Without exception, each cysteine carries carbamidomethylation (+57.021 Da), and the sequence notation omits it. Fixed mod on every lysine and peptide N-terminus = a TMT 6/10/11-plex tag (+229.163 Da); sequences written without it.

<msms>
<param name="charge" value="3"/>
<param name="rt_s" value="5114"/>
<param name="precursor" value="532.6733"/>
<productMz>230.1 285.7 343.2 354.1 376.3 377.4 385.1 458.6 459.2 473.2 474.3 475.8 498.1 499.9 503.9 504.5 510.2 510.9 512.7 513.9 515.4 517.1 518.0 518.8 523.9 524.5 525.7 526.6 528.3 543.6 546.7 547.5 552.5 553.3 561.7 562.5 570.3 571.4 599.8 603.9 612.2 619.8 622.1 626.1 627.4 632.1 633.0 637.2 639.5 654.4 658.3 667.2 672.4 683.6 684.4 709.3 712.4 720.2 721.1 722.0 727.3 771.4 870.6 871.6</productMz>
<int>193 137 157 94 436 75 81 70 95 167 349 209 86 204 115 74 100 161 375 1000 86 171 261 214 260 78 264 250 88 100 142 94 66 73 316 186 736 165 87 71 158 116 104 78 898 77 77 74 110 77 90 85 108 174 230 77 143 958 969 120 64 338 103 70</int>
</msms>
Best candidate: IMPTVVRPPK
Confidence: very strong
Chemical formula: C68[13C]8H132N16[15N]2O16S | Error: -1.1 ppm | Intensity explained: 30% | Cleavages seen: 8 of 9 | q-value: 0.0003 | Protein: Polyamine-transporting ATPase 13A3 (ATP13A3, Q9H7F0) | Protein positions: 586-595 | Taxon: Homo sapiens | Residues whose order the peaks leave open: P3-T4
Assignments:
m/z 376.3: y1+
m/z 473.2: y2+
m/z 570.3: y3+
m/z 285.7: y3++
m/z 561.7: y8++
m/z 627.4: y9++
m/z 343.2: b1+
m/z 474.3: b2+
m/z 672.4: b4+
m/z 771.4: b5+
m/z 870.6: b6+
m/z 654.4: b4-H2O+
m/z 871.6: b6+ 13C

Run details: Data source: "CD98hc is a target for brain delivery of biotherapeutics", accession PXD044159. Taxonomy: Homo sapiens. Cleavage enzyme: trypsin. Note that the data were acquired on Orbitrap Fusion with CID fragmentation. Fragment tolerance: 0.5 m/z.